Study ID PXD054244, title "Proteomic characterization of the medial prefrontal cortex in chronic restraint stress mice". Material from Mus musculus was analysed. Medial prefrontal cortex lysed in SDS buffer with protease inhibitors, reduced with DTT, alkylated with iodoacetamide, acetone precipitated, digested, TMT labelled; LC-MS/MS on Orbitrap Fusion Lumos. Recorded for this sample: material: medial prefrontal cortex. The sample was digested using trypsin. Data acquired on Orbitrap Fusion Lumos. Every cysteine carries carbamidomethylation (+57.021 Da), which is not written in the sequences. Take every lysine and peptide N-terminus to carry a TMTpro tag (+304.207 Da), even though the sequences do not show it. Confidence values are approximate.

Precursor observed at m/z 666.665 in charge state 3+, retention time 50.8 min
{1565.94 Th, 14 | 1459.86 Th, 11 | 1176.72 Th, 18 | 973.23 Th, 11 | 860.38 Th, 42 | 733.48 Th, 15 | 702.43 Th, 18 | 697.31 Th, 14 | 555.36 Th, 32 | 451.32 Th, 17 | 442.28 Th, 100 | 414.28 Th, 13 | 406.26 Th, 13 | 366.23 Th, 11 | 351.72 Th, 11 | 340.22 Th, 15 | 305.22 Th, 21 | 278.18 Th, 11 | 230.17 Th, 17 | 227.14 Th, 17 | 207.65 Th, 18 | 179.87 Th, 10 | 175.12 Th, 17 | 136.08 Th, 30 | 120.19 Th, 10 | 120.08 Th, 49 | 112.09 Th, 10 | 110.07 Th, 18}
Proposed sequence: HIFCYLYSCFQR, probability 99%
PTMs: only the fixed ones
Elemental formula: C86[13C]7H133N21[15N]2O22S2
Theoretical neutral mass: 1996.9612 Da
Explained intensity: 66%
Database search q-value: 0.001
From protein: Ubiquitin conjugation factor E4 A (Ube4a, E9Q735)
Position in protein: 172-183
Order not shown by the fragments: C4-L6, S8-Q11
Identified fragments:
| m/z | ion |
|---|---|
| 175.12 | y1 |
| 697.31 | y5 |
| 860.38 | y6 |
| 442.28 | b1 |
| 555.36 | b2 |
| 278.18 | b2(2+) |
| 702.43 | b3 |
| 351.72 | b3(2+) |
| 414.28 | a1 |
| 110.07 | Imm-H |
| 112.09 | Imm-R-NH3 |
| 120.08 | Imm-F |
| 136.08 | Imm-Y |
| 305.22 | cleaved tag |